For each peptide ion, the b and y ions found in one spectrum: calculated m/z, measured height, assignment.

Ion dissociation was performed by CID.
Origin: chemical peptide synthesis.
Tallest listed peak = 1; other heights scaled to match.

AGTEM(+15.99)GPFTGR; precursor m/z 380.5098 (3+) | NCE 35
333.188	1.00 (y3)
563.213	0.67 (b6)
506.192	0.33 (b5)

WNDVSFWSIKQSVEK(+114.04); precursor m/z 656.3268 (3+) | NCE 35
833.925	1.00 (y13++)
726.878	0.48 (y11++)
890.947	0.40 (y14++)
776.412	0.31 (y12++)
261.156	0.19 (y1)
609.828	0.16 (y9++)
390.198	0.14 (y2)
516.788	0.14 (y8++)
416.156	0.10 (b3)
683.362	0.10 (y10++)
749.325	0.10 (b6)
853.912	0.10 (b14++)
832.452	0.09 (y6)
301.130	0.07 (b2)
489.267	0.07 (y3)
576.299	0.07 (y4)
704.357	0.07 (y5)
632.311	0.06 (b10++)
515.225	0.05 (b4)
602.257	0.05 (b5)
473.272	0.04 (y7++)
696.341	0.04 (b11++)
739.857	0.04 (b12++)
789.391	0.04 (b13++)
416.730	0.03 (y6++)
945.536	0.03 (y7)
1032.568	0.03 (y8)
352.682	0.02 (y5++)
935.405	0.02 (b7)

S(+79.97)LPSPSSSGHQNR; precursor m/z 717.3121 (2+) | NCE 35
577.271	1.00 (y11++)
633.813	0.19 (y12++)
1056.482	0.13 (y10)
969.450	0.12 (y9)
485.228	0.11 (y9++)
698.333	0.05 (y6)
417.220	0.04 (y3)
1153.534	0.03 (y11)
289.162	0.02 (y2)
554.279	0.02 (y4)
611.301	0.02 (y5)
281.090	0.01 (b2)
1017.404	0.01 (b10)
1145.462	0.01 (b11)

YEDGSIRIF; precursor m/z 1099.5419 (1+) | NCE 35
692.409	1.00 (y6)
807.436	0.25 (y7)
821.379	0.24 (b7)
934.463	0.09 (b8)
548.355	0.02 (y4)

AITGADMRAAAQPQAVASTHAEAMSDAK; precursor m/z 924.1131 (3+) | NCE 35
906.457	1.00 (b19++)
1157.573	0.87 (b12)
1277.095	0.61 (b26++)
807.383	0.56 (y16++)
942.449	0.48 (y19++)
1218.542	0.32 (y12)
1219.581	0.29 (b25++)
822.366	0.28 (y8)
1312.613	0.28 (b27++)
727.364	0.27 (b15++)
887.440	0.27 (b9)
906.931	0.25 (y18++)
959.425	0.25 (y9)
1056.019	0.24 (y21++)
1147.505	0.23 (y11)
1121.539	0.22 (y22++)
1293.605	0.22 (y26++)
1176.065	0.20 (b24++)
1010.505	0.19 (b21++)
1075.026	0.19 (b22++)
751.329	0.18 (y7)
816.403	0.18 (b8)
871.412	0.18 (y17++)
1060.473	0.18 (y10)
1110.545	0.18 (b23++)
609.775	0.15 (y12++)
958.477	0.15 (b10)
1029.515	0.15 (b11)
776.899	0.13 (b16++)
855.933	0.13 (b18++)
758.857	0.11 (y15++)
974.987	0.11 (b20++)
1214.571	0.11 (y24++)
1317.610	0.11 (y13)
812.417	0.10 (b17++)
977.968	0.10 (y20++)
1179.052	0.09 (y23++)
529.262	0.08 (b6)
574.256	0.08 (y11++)
622.286	0.08 (y6)
627.817	0.08 (b13++)
694.827	0.08 (y14++)
1243.082	0.08 (y25++)
1388.647	0.08 (y14)
579.290	0.06 (b12++)
659.309	0.06 (y13++)
660.302	0.06 (b7)
1613.759	0.06 (y16)
480.216	0.05 (y9++)
515.261	0.05 (b11++)
1382.685	0.05 (b14)
408.705	0.04 (b8++)
411.687	0.04 (y8++)
420.209	0.04 (y4)
551.249	0.04 (y5)
691.846	0.04 (b14++)
1254.626	0.04 (b13)
1453.722	0.04 (b15)
1516.706	0.04 (y15)
1552.790	0.04 (b16)
343.198	0.03 (b4)
414.235	0.03 (b5)
444.224	0.03 (b9++)
1350.147	0.03 (y27++)
1623.827	0.03 (b17)
1710.859	0.03 (b18)
311.647	0.01 (y6++)
333.177	0.01 (y3)
376.168	0.01 (y7++)

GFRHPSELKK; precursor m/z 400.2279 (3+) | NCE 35
388.292	1.00 (y3)
498.257	0.86 (b4)
351.213	0.76 (y6++)
526.785	0.38 (b9++)
462.738	0.22 (b8++)
517.334	0.11 (y4)
147.113	0.09 (y1)
249.632	0.09 (b4++)
341.675	0.09 (b6++)
924.469	0.09 (b8)
361.198	0.08 (b3)
604.366	0.05 (y5)
406.196	0.04 (b7++)
298.159	0.03 (b5++)
701.419	0.03 (y6)
811.385	0.03 (b7)
259.171	0.02 (y4++)
302.687	0.02 (y5++)
181.103	0.01 (b3++)
571.327	0.01 (y9++)

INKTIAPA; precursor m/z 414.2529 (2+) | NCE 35
641.398	1.00 (b6)
187.108	0.96 (y2)
600.372	0.58 (y6)
714.414	0.33 (y7)
258.145	0.30 (y3)
570.361	0.24 (b5)
228.134	0.22 (b2)
369.729	0.20 (b7++)
356.229	0.13 (b3)
472.277	0.05 (y5)
229.142	0.03 (b4++)
321.203	0.02 (b6++)
357.711	0.02 (y7++)
371.229	0.02 (y4)
457.277	0.02 (b4)
285.684	0.01 (b5++)
300.689	0.01 (y6++)

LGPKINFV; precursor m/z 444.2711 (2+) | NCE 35
770.456	1.00 (b7)
359.218	0.73 (y6++)
385.732	0.49 (b7++)
623.388	0.39 (b6)
265.155	0.21 (y2)
717.429	0.19 (y6)
171.113	0.10 (b2)
387.729	0.09 (y7++)
774.451	0.07 (y7)
509.345	0.06 (b5)
379.198	0.04 (y3)
396.261	0.04 (b4)
492.282	0.02 (y4)
268.166	0.01 (b3)
620.377	0.01 (y5)